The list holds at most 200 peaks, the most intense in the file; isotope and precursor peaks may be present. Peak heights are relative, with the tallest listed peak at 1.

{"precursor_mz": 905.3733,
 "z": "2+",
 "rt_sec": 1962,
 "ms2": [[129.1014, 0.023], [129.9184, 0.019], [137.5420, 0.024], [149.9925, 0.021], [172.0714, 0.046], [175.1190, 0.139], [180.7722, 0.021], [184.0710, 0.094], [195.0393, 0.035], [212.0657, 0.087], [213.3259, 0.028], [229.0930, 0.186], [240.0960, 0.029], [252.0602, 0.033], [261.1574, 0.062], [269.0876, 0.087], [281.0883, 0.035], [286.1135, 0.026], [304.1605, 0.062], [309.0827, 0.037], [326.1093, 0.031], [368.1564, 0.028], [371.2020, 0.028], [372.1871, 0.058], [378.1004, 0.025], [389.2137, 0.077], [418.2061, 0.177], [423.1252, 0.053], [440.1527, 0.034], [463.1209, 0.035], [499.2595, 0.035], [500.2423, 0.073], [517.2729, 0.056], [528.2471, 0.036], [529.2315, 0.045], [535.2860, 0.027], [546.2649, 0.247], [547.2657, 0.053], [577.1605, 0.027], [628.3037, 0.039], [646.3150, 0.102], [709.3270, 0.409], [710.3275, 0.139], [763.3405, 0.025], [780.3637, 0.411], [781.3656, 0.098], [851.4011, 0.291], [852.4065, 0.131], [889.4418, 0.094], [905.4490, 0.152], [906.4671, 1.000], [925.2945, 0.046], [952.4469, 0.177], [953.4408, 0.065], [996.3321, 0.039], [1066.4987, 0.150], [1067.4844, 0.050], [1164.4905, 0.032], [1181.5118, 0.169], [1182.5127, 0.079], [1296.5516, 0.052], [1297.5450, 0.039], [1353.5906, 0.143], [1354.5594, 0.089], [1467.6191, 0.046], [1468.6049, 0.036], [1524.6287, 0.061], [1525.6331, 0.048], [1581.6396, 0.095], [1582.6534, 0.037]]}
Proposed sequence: NNGGNGDDNTAAYQNER
Probability: 99%
PTMs: none | Calculated mass: 1808.7310 Da | Matched intensity: 59% | Bonds covered: 15 of 16 | Order taken from the database: none
Fragment matches:
172.0714 int(NG)
175.1190 y(1)
212.0657 b(2)-NH3
229.0930 b(2)
269.0876 b(3)-NH3
286.1135 b(3)
304.1605 y(2)
326.1093 b(4)-NH3
418.2061 y(3)
440.1527 b(5)-NH3
528.2471 y(4)-H2O
529.2315 y(4)-NH3
546.2649 y(4)
547.2657 y(4) isotope
709.3270 y(5)
710.3275 y(5) isotope
763.3405 y(6)-NH3
780.3637 y(6)
781.3656 y(6) isotope
851.4011 y(7)
852.4065 y(7) isotope
952.4469 y(8)
1066.4987 y(9)
1164.4905 y(10)-NH3
1181.5118 y(10)
1182.5127 y(10) isotope
1296.5516 y(11)
1297.5450 y(11) isotope
1353.5906 y(12)
1467.6191 y(13)
1524.6287 y(14)
1525.6331 y(14) isotope
1581.6396 y(15)
1582.6534 y(15) isotope

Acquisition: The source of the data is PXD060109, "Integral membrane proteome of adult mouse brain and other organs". Sample source (organism): Mus musculus. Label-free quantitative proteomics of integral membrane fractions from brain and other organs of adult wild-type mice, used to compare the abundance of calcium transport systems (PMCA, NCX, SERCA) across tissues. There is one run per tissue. The sample: genotype: wild type; material: intestine; extract: integral membrane fraction (carbonate-extracted); time: adult. Proteolysis: trypsin.